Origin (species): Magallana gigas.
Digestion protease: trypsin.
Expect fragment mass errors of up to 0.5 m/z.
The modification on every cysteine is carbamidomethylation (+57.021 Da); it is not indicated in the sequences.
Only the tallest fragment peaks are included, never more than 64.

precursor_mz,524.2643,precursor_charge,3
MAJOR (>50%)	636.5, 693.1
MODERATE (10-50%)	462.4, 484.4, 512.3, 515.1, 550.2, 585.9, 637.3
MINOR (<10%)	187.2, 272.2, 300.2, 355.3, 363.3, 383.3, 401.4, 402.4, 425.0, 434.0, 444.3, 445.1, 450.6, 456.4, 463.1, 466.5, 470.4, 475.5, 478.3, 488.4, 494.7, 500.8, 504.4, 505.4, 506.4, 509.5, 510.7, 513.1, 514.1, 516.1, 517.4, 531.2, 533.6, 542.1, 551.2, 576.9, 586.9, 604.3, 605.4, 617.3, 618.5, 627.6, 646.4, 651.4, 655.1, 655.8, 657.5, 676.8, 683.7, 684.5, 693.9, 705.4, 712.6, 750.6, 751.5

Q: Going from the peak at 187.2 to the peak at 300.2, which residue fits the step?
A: Gap: 113.0 | Match: leucine or isoleucine (L/I) | Residue mass: 113.1

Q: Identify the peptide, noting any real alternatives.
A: {"ADITSQHITSDLNR": "99%"}

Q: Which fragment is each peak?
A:
187.2	b2
300.2	b3
383.3	b4-H2O
462.4	y12³⁺
478.3	y8²⁺
484.4	b9²⁺
488.4	b5
517.4	y4
604.3	y5
605.4	y5+i
636.5	y11²⁺
693.1	y12²⁺
705.4	y6

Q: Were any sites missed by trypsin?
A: No missed cleavages.

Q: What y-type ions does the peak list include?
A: y4, y5, y6, y8, y11 and y12.

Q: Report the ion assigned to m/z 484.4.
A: The identity of the m/z 484.4 peak is b9²⁺: the first 9 residues (ADITSQHIT), charge 2+.